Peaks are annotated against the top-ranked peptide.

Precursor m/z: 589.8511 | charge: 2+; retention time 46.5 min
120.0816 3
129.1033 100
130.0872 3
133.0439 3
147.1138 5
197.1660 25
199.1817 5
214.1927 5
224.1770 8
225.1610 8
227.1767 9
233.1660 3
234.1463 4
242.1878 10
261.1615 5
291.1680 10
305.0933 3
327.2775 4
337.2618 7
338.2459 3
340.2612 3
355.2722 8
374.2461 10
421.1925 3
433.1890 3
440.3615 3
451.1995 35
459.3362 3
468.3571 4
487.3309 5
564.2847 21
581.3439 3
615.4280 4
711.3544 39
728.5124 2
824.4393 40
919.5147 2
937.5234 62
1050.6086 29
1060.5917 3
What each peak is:
m/z 120.0816: F immonium
m/z 129.1033: y1-18
m/z 130.0872: y1-17
m/z 133.0439: C(cam) immonium
m/z 147.1138: y1
m/z 199.1817: internal-LL-28
m/z 214.1927: a2
m/z 224.1770: b2-18
m/z 225.1610: b2-17
m/z 227.1767: internal-LL
m/z 233.1660: internal-LF-28
m/z 234.1463: y2
m/z 242.1878: b2
m/z 261.1615: internal-LF
m/z 291.1680: y3
m/z 305.0933: internal-C[Carbamidomethyl]GS
m/z 327.2775: a3
m/z 337.2618: b3-18
m/z 338.2459: b3-17
m/z 340.2612: internal-LLL
m/z 355.2722: b3
m/z 374.2461: internal-LLF
m/z 421.1925: internal-FIC[Carbamidomethyl]
m/z 433.1890: y4-18
m/z 440.3615: a4
m/z 451.1995: y4
m/z 468.3571: b4
m/z 487.3309: internal-LLLF
m/z 564.2847: y5
m/z 581.3439: precursor-17(2+)
m/z 615.4280: b5
m/z 711.3544: y6
m/z 728.5124: b6
m/z 824.4393: y7
m/z 919.5147: y8-18
m/z 937.5234: y8
m/z 1050.6086: y9
Best candidate: KLLLFIC[Carbamidomethyl]GSK
Confidence: 99%
Alternative assignments: none close
Mods: carbamidomethylation on C7
Theoretical neutral mass: 1177.6893 Da
Error: -1.4 ppm
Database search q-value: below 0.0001
Measured neutral mass: 1177.688 Da

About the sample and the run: Digest: trypsin. Instrument: Orbitrap Exploris 480, HCD.